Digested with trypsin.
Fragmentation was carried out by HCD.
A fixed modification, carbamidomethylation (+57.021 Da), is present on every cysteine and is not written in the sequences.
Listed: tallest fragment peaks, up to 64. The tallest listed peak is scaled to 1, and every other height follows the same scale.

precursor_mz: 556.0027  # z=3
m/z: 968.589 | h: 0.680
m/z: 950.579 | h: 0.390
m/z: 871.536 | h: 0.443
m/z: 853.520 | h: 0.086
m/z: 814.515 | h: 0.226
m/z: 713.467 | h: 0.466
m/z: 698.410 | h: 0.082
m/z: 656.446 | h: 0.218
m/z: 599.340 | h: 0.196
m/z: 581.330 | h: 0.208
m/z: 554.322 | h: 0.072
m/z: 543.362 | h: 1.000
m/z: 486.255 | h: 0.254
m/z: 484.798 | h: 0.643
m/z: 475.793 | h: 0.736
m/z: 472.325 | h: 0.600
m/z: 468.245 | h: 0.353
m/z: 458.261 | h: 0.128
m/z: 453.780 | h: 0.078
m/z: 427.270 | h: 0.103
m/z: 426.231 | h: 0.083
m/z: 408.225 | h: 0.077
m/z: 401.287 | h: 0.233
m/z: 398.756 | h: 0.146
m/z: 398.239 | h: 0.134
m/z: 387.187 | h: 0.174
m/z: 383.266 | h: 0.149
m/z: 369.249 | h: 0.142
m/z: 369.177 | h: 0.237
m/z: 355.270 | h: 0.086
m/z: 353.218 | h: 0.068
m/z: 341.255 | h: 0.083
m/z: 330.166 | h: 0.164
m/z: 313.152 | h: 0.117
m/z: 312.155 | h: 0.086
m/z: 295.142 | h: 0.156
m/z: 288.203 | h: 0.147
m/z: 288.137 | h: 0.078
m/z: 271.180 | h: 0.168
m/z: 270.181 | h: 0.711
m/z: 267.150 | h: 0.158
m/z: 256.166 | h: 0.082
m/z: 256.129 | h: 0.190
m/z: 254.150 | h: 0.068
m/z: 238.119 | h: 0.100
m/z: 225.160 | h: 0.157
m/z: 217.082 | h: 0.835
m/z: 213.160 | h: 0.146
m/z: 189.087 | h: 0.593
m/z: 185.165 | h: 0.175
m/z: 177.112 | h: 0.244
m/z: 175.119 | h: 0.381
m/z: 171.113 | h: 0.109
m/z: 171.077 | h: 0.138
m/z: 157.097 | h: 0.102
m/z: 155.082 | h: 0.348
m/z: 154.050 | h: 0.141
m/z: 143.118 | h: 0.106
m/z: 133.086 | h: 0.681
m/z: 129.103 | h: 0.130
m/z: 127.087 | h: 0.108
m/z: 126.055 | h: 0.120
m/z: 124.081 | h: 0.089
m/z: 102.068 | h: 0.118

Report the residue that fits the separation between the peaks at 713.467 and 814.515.
A residue mass of 101.048, that of threonine (T), matches the observed gap of 101.048.

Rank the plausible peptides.
SELGVLVPGTGLAAILR
How sure: very strong

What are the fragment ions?
PG-CO internal 127.087
GV-CO internal 129.103
LG-CO internal 143.118
PG internal 155.082
GV internal 157.097
LG internal 171.113
y1 175.119
VL-CO internal 185.165
a2 189.087
VL internal 213.160
b2 217.082
PGT-H2O internal 238.119
VPG internal 254.150
PGT internal 256.129
LAA internal 256.166
LGV internal 270.181
y2-NH3 271.180
y2 288.203
b3-H2O 312.155
PGTG internal 313.152
b3 330.166
b4-H2O 369.177
GVLV internal 369.249
LGVL internal 383.266
b4 387.187
y8-H2O²⁺ 398.756
y3 401.287
y9-H2O²⁺ 427.270
a5 458.261
b5-H2O 468.245
y4 472.325
y10-H2O²⁺ 475.793
y10²⁺ 484.798
b5 486.255
y5 543.362
b6-H2O 581.330
b6 599.340
y6 656.446
b7 698.410
y7 713.467
y8 814.515
y9-H2O 853.520
y9 871.536
y10-H2O 950.579
y10 968.589

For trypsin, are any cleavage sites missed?
None were missed.

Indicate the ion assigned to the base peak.
m/z 543.362: y5, the last 5 residues (AAILR), charge 1+.